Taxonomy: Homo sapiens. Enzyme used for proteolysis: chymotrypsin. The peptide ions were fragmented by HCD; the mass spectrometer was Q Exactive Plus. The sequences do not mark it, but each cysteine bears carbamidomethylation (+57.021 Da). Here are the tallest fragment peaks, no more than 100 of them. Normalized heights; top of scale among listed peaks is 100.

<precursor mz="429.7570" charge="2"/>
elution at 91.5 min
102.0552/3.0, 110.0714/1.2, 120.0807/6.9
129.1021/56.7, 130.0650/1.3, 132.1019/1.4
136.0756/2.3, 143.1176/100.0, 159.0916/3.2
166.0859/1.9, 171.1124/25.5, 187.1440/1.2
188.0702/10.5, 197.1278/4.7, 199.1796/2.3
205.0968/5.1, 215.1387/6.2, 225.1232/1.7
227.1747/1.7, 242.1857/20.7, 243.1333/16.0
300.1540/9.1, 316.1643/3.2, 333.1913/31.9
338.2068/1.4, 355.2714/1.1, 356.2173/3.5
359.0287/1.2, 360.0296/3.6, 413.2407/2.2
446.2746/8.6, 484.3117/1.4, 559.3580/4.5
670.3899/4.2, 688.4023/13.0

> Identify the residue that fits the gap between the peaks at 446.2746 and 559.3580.
Measured gap 113.0834 versus residue mass 113.0841: a match to leucine or isoleucine (L/I).

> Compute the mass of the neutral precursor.
857.499 Da, the result of (m/z minus 1.00728) times 2.

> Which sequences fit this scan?
GIEIIKW
How sure: 99%

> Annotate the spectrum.
205.0968 [y1 +W] | 333.1913 [y2 +K] | 446.2746 [y3 +I] | 559.3580 [y4 +I] | 688.4023 [y5 +E] | 171.1124 [b2 +GI] | 300.1540 [b3 +E] | 413.2407 [b4 +I] | 316.1643 [y2-NH3] | 670.3899 [y5-H2O] | 143.1176 [a2] | 199.1796 [internal II-CO] | 215.1387 [internal IE-CO] | 225.1232 [internal IE-H2O] | 227.1747 [internal II] | 242.1857 [internal IK] | 243.1333 [internal IE] | 338.2068 [internal IEI-H2O] | 355.2714 [internal IIK] | 356.2173 [internal IEI] | 484.3117 [internal EIIK] | 102.0552 [imm. E] | 159.0916 [imm. W]